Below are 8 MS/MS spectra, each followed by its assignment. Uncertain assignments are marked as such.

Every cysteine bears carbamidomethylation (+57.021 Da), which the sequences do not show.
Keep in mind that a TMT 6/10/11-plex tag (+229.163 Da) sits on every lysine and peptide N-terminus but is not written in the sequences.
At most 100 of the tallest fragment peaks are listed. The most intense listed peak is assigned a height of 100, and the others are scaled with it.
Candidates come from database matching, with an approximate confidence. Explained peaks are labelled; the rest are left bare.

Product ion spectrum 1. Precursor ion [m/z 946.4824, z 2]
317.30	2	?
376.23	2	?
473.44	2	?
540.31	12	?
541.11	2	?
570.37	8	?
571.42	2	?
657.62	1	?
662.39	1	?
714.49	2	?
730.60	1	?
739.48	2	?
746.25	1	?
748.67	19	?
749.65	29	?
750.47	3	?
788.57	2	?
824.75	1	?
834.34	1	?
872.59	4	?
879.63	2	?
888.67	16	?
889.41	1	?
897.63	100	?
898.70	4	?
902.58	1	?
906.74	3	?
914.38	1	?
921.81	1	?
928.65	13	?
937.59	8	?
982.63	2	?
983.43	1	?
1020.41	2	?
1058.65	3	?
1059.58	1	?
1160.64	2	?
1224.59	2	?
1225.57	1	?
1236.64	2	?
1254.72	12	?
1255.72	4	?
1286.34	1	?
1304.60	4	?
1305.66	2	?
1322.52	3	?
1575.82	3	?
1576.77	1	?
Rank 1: unknown

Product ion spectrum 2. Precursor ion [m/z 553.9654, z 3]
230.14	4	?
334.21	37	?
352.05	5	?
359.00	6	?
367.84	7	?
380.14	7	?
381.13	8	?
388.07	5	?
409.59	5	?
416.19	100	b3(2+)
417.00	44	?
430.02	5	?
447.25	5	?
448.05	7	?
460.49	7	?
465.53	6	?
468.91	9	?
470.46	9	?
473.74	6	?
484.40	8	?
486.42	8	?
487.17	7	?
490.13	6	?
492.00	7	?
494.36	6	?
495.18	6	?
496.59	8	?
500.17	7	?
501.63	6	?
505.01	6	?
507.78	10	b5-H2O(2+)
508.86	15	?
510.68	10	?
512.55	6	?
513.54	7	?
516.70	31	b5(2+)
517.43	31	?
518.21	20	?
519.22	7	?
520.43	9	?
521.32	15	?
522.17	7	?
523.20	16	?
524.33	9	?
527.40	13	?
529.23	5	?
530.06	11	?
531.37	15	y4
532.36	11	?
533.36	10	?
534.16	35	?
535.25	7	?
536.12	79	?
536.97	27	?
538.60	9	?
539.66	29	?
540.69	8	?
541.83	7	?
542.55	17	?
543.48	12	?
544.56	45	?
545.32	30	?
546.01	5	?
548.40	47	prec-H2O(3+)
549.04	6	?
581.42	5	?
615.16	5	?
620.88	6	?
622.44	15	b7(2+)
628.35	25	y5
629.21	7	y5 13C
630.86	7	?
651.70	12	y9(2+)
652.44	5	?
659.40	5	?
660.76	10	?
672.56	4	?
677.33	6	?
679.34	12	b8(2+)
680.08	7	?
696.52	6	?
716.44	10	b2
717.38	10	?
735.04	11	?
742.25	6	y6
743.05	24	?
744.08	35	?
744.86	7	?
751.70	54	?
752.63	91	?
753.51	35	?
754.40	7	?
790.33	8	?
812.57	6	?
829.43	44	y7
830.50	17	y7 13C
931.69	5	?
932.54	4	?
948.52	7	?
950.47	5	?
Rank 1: EKDSNPNNQR - 98%
Mods: only the fixed ones
Error: +0.1 ppm
Matched intensity: 23%
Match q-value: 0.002
Source protein: Guanine nucleotide exchange factor subunit RIC1 (RIC1, Q4ADV7)
Residues: 693-702
Stretches of unproven order: Q9-R10

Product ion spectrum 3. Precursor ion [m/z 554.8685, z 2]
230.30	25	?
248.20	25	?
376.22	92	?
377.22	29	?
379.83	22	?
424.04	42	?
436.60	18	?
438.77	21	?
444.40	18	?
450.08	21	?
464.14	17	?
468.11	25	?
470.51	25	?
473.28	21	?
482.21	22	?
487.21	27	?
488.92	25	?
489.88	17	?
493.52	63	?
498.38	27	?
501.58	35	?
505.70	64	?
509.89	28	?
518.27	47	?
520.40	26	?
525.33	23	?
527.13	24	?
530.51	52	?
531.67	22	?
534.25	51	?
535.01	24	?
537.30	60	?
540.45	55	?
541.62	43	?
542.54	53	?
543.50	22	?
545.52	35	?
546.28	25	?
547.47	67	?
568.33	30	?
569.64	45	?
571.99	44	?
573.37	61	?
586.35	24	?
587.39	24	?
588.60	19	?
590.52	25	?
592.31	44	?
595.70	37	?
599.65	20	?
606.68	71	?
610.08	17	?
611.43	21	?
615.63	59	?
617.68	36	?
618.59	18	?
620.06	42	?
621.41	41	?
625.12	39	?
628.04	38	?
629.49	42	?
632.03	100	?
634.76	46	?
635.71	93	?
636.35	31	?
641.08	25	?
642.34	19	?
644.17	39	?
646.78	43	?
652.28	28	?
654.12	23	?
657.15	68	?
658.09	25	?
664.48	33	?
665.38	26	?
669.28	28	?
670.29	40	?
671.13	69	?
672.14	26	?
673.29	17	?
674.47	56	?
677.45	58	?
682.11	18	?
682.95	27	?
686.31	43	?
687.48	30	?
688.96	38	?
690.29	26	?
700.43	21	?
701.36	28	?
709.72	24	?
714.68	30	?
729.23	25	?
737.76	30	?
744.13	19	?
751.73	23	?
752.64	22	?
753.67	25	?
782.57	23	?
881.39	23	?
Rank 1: no reliable match

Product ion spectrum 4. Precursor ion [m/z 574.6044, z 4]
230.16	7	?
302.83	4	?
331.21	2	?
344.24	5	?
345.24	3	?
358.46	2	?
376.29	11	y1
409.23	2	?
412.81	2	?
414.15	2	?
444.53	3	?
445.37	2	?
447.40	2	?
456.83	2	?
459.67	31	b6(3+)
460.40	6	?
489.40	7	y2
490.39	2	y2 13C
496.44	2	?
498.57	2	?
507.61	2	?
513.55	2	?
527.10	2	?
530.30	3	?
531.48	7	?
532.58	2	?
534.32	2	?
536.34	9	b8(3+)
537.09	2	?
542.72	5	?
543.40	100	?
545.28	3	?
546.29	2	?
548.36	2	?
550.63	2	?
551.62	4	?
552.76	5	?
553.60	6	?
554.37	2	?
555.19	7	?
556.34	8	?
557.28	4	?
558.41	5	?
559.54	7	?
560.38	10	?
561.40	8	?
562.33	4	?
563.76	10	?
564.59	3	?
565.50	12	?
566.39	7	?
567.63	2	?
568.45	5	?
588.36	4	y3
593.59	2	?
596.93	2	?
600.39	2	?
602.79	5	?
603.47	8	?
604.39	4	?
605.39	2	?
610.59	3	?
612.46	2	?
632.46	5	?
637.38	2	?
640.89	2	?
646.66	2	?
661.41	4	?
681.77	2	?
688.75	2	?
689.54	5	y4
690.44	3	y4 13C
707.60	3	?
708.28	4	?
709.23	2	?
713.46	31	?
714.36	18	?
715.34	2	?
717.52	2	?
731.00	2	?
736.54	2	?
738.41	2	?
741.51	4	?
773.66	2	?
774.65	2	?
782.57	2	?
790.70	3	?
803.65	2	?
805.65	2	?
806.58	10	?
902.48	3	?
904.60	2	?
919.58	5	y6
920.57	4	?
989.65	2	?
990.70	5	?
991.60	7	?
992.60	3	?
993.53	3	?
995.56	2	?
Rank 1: KETSKDTETVLK - 65%

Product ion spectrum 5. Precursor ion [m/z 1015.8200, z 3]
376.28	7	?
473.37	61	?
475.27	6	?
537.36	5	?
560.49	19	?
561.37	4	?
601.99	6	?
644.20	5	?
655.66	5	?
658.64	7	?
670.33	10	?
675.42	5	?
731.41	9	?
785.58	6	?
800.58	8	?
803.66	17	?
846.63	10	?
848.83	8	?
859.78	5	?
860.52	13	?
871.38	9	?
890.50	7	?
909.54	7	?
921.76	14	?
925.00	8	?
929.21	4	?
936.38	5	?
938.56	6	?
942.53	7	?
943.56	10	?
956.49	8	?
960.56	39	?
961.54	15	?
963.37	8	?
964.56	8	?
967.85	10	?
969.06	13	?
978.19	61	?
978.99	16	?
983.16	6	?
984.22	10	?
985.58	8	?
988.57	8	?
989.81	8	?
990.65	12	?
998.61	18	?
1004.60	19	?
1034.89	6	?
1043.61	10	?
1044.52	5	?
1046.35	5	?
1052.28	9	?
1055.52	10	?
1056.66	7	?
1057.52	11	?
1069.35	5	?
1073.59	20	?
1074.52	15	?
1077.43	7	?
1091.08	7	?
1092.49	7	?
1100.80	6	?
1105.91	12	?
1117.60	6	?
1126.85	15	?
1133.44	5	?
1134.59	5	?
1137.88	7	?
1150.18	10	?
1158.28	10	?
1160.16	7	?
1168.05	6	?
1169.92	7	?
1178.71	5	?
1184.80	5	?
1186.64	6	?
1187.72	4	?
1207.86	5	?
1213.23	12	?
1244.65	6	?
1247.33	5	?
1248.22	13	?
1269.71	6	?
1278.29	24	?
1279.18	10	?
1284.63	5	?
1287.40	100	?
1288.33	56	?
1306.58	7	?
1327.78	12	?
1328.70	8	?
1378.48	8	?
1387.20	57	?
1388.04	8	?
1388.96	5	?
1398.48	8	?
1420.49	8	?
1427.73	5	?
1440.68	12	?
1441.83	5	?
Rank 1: unknown

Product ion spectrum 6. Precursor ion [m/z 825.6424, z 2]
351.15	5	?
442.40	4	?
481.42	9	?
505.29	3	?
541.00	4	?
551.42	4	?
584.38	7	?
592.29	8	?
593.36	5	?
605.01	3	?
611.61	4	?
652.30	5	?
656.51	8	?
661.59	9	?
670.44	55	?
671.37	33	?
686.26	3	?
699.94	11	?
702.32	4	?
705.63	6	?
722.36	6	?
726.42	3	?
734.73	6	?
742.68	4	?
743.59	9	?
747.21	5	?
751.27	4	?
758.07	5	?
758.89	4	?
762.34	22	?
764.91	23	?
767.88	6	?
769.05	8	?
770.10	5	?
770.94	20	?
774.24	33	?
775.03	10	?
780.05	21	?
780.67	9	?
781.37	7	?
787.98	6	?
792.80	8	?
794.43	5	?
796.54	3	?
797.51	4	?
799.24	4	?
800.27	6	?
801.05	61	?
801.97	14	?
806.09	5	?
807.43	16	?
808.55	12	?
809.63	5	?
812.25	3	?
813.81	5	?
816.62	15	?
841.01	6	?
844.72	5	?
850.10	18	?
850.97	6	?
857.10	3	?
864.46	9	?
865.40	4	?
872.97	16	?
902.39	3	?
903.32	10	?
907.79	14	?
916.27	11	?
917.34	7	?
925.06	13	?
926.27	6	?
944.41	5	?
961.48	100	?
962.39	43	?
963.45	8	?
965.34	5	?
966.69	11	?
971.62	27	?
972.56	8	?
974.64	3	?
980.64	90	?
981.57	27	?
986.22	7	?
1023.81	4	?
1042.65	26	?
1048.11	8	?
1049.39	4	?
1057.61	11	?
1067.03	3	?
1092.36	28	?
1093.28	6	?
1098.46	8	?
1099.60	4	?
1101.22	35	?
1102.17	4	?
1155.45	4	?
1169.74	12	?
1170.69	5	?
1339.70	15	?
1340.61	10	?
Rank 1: no peptide assigned

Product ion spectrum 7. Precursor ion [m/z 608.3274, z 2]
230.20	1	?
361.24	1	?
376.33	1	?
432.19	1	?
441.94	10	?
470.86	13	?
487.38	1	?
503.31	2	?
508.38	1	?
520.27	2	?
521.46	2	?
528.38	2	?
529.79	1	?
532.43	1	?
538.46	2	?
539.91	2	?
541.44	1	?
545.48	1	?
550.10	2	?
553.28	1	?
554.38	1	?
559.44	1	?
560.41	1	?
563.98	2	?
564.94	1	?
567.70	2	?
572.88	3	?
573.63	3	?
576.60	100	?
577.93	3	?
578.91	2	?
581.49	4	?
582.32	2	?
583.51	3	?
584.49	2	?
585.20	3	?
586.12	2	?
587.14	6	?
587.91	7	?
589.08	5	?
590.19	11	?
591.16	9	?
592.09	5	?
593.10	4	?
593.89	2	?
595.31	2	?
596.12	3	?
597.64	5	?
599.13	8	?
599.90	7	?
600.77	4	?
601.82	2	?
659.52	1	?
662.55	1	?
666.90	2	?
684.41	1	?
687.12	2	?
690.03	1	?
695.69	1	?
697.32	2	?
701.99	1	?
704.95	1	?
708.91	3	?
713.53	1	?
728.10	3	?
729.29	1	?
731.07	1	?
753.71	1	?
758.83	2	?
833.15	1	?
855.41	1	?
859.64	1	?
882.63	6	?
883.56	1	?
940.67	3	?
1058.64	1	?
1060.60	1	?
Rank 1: no peptide assigned

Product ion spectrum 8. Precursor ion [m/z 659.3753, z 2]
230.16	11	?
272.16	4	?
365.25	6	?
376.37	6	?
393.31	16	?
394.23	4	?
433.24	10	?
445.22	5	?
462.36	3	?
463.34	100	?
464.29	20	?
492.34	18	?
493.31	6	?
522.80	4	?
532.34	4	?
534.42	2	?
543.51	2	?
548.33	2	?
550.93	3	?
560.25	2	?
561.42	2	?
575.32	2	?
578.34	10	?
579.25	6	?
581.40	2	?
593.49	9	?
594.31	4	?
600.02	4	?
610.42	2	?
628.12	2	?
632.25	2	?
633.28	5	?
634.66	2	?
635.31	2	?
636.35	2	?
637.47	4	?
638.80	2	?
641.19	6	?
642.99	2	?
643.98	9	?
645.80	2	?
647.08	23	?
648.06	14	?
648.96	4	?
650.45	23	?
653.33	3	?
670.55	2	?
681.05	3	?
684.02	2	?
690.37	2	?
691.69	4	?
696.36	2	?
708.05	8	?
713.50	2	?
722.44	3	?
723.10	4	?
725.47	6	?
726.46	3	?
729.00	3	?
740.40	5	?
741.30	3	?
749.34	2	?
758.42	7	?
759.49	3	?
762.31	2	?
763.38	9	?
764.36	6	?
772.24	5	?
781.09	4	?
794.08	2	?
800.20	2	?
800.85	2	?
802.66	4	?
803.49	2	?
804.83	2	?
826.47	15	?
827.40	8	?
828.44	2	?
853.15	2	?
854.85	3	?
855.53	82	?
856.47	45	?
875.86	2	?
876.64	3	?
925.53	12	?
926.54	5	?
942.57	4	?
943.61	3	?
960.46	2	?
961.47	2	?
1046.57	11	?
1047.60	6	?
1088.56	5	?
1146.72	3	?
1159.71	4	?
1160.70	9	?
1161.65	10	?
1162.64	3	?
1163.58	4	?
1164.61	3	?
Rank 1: unknown

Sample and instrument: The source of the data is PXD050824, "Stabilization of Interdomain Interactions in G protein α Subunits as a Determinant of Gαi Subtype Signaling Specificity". Sample source (organism): Homo sapiens. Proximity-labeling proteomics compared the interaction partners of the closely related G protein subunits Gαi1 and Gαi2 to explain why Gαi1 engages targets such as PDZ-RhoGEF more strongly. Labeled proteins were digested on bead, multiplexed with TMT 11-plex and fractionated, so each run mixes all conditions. On-bead tryptic digestion of proximity-labeled proteins, TMT 11-plex labeling, high-pH reversed-phase fractionation into eight fractions; nanoLC C18 50 cm, Orbitrap Fusion with multinotch SPS-MS3 quantitation. The protease used was trypsin. Fragmentation by CID; spectra measured on Orbitrap Fusion. Fragment tolerance: 0.5 m/z.